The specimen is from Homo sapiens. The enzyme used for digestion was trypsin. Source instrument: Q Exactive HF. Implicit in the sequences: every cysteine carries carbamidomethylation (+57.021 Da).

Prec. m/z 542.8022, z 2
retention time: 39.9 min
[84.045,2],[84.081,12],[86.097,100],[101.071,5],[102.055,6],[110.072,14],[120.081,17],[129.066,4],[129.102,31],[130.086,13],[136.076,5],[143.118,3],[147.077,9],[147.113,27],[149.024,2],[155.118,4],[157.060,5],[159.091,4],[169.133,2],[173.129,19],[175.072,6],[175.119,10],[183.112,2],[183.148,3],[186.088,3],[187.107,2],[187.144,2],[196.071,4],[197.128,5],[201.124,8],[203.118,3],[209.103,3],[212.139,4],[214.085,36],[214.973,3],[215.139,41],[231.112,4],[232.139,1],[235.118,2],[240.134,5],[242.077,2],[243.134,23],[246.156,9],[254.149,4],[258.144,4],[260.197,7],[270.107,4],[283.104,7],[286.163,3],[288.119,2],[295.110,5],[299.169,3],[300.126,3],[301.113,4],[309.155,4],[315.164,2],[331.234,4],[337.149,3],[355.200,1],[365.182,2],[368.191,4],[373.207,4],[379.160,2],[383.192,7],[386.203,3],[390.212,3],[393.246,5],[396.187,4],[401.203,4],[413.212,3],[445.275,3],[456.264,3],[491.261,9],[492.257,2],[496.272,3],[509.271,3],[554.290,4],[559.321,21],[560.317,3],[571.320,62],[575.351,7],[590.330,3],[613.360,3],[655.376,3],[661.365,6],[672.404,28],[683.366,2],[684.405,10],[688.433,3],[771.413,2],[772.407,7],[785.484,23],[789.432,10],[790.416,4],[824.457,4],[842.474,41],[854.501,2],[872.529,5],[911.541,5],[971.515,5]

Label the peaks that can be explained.
175.119 = y(1)+ | 246.156 = y(2)+ | 571.320 = y(5)+ | 286.163 = y(5)++ | 684.405 = y(6)+ | 842.474 = y(8)+ | 971.515 = y(9)+ | 243.134 = b(2)+ | 401.203 = b(4)+ | 554.290 = y(5)-NH3+ | 824.457 = y(8)-H2O+ | 383.192 = b(4)-H2O+ | 496.272 = b(5)-H2O+ | 215.139 = a(2)+ | 373.207 = a(4)+ | 270.107 = internal Q(deam)GT-H2O | 288.119 = internal Q(deam)GT | 84.045 = Imm-E-H2O | 86.097 = Imm-L/I | 102.055 = Imm-E

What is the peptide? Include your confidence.
#1 LQ(deam)GTLPVEAR (0.99)

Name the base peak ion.
m/z 86.097 corresponds to Imm-L/I, i.e. the immonium ion of leucine or isoleucine.

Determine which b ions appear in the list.
b2 and b4.

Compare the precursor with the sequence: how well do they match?
Theory gives m/z 542.8035; the error is then -2.4 ppm.

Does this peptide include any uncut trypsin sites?
No, none.